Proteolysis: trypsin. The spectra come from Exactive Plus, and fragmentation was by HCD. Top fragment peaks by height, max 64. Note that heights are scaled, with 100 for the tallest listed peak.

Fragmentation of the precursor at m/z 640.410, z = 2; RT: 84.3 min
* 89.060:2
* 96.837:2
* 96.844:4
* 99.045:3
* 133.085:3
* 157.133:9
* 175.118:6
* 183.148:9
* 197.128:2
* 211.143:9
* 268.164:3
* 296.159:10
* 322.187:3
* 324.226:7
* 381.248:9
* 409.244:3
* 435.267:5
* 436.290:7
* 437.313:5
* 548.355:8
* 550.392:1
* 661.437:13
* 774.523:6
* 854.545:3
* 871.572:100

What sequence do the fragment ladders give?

Charge 2+ and m/z 640.410 put the neutral mass of the precursor at 1278.805 Da.

y series, C-terminal end first, starting from the mass of water plus a proton (19.018):
y1 175.118: +156.100 = R
y2 322.187: +147.069 = F
y3 435.267: +113.080 = L/I
y4 548.355: +113.088 = L/I
y5 661.437: +113.082 = L/I
y6 774.523: +113.086 = L/I
y7 871.572: +97.049 = P
The last y ion falls 408.24 short of MH+, which corresponds to a gap that this step does not resolve

b-ion ladder, read starting at the N-terminus, from a single proton (1.007):
b 296.159: +295.152 = a gap that this step does not resolve
b 409.244: +113.085 = L/I

Putting the steps together: [295.152]LPLLLLFR. This is not a full sequence. Any L could be I.

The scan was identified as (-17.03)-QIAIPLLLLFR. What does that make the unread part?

(-17.03)-QIA weighs 295.153, for the gap of 295.152.
Peptide mass: 1278.806 Da (calculated).

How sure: very strong, 99%
Ions assigned: {"y1": 175.118, "internal-IP-CO": 183.148, "a2": 197.128, "internal-IP": 211.143, "a3": 268.164, "b3": 296.159, "y2": 322.187, "internal-IPL": 324.226, "a4": 381.248, "b4": 409.244, "y3": 435.267, "y7^2": 436.290, "internal-IPLL": 437.313, "y4": 548.355, "internal-PLLLL": 550.392, "y5": 661.437, "y6": 774.523, "y7-NH3": 854.545, "y7": 871.572}